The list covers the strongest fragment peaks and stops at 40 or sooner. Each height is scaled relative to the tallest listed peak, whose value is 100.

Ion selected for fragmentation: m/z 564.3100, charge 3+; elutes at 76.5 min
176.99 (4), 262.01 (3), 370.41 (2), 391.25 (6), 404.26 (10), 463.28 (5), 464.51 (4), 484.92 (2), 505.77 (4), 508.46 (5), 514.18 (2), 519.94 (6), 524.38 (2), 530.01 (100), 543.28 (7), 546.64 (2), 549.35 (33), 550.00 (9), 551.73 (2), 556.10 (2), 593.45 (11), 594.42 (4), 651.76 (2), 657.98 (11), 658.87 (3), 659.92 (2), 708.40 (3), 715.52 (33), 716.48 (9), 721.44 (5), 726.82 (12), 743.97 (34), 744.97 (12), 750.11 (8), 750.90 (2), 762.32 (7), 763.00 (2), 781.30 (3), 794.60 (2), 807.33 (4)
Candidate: [+57.0215]-FGDEFLGELRLPLK, possible, 60% / [+57.0215]-FGDEFLGELRIPLK, unlikely, 25% / something else, unlikely, 15%
The I/L forms fit the peaks equally well.
Precursor neutral mass: 1689.908 Da
Fragment assignments for the first candidate: b2 (262.01), y8^2+ (463.28), y9^2+ (519.94), y10^2+ (593.45), y11^2+ (657.98), y12^2+ (715.52), y13^2+ (743.97)

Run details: Digestion protease: trypsin. Peptides were fragmented with CID. The fragment scans are low resolution (about ±0.5 m/z).